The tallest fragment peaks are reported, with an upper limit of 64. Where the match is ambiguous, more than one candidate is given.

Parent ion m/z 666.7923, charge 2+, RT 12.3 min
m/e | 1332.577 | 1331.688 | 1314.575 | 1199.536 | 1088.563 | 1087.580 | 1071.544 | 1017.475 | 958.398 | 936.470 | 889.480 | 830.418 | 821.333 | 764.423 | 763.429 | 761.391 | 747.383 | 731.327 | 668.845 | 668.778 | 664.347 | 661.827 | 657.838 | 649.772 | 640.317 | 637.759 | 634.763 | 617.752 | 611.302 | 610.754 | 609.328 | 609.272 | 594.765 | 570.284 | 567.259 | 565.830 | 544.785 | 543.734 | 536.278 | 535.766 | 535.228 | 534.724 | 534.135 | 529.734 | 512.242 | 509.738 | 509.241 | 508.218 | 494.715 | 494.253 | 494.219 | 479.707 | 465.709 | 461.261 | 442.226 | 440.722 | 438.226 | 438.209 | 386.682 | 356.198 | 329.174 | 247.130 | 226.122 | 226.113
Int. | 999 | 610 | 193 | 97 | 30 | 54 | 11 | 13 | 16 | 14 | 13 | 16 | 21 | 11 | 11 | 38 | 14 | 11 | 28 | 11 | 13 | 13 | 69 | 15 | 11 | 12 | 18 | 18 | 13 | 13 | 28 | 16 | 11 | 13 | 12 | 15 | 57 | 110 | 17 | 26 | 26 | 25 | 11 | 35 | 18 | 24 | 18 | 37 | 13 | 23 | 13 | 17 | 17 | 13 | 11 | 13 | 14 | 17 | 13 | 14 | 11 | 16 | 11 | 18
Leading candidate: EADGYREHGALD (about even)
Neutral mass: 1331.570 Da
Peaks accounted for: y(2) 247.130 | b(8) 2+ 479.707 | b(9) 2+ 508.218 | y(9) 2+ 509.241 | y(5) 512.242 | b(10)-H2O 2+ 534.724 | b(10)-NH3 2+ 535.228 | b(10) 2+ 543.734 | b(7) 821.333 | b(8) 958.398 | y(9) 1017.475 | b(11) 1199.536 | p 1332.577

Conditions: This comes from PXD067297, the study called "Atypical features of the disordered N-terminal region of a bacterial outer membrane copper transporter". This one is from Caulobacter vibrioides NA1000. The sample: strain: NA1000; medium: PYE. Proteolytic enzyme: trypsin. For these measurements the instrument was timsTOF Pro.